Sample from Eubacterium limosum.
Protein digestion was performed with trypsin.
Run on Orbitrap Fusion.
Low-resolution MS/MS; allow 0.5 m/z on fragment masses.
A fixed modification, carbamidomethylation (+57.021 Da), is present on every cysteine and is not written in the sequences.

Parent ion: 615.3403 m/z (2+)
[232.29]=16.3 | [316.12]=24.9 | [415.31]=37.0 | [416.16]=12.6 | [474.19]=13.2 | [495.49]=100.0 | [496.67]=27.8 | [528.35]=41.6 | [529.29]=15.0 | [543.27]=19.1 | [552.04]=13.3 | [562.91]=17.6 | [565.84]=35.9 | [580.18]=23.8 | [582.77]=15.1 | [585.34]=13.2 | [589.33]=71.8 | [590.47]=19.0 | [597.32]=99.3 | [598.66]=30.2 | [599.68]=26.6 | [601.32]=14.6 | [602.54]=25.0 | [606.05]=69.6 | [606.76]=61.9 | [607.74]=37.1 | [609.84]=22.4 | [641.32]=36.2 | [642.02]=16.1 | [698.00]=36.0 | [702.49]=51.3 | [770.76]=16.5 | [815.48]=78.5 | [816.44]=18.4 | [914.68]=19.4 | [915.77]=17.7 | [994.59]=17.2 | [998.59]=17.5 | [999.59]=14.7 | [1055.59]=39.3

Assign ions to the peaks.
y7 815.48
y5 589.33
prec-18^2 606.05
y6 702.49
b5 528.35
b10 1055.59
b4 415.31
b6 641.32
b3 316.12
y8 914.68
y5 13C 590.47
y7 13C 816.44
b9 998.59
y2 232.29
b5 13C 529.29
y4 474.19
b4 13C 416.16

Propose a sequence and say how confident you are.
1) DSLVILDEIGR | 99%

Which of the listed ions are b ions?
b3, b4, b5, b6, b9 and b10.

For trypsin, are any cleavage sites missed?
No.

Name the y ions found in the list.
y2, y4, y5, y6, y7 and y8.

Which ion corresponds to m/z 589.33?
Ion: y5. m/z: 589.33. Corresponds to the last 5 residues (DEIGR), charge 1+.